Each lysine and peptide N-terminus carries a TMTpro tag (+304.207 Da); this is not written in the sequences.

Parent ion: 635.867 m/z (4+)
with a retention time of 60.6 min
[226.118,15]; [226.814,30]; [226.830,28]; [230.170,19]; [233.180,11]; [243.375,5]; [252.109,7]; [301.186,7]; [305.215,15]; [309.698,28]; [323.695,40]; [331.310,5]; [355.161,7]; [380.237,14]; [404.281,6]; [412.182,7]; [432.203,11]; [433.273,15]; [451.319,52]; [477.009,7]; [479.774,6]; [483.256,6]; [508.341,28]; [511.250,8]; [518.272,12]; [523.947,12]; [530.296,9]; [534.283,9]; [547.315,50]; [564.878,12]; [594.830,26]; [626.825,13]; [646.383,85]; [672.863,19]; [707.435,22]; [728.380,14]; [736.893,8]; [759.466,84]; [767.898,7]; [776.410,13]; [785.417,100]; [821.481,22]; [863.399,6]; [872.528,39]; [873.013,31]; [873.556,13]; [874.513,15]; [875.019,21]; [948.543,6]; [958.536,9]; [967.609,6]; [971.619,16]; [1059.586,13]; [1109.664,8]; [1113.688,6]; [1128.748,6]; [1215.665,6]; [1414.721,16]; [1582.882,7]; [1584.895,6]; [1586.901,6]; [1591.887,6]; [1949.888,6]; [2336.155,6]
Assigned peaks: 451.319 is y1, 508.341 is y2, 707.435 is y4, 821.481 is y5, 958.536 is y6, 479.774 is y6^2, 1059.586 is y7, 530.296 is y7^2, 1215.665 is y9, 672.863 is y10^2, 736.893 is y11^2, 785.417 is y12^2, 523.947 is y12^3, 433.273 is b1, 547.315 is b2, 646.383 is b3, 759.466 is b4, 971.619 is b6, 728.380 is y11-17^2, 776.410 is y12-18^2, 226.118 is int PQ, 252.109 is int HN, 355.161 is int PQE, 412.182 is int PQEG, 511.250 is int PQEGV, 305.215 is tag ion
Proposed peptide: QNVLLVPQEGVTHNAQGK
Confidence: 0.99
Modifications: only the fixed ones
Molecular formula: C99[13C]14H188N28[15N]4O33
Calculated mass: 2539.4368 Da
Backbone bonds with an ion: 14 of 17
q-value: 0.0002
Measured neutral mass: 2539.439 Da
Residues the ladder does not order: L5-V6, G10-V11, A15-Q16

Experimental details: Protease: trypsin. Data were collected on Orbitrap Fusion Lumos.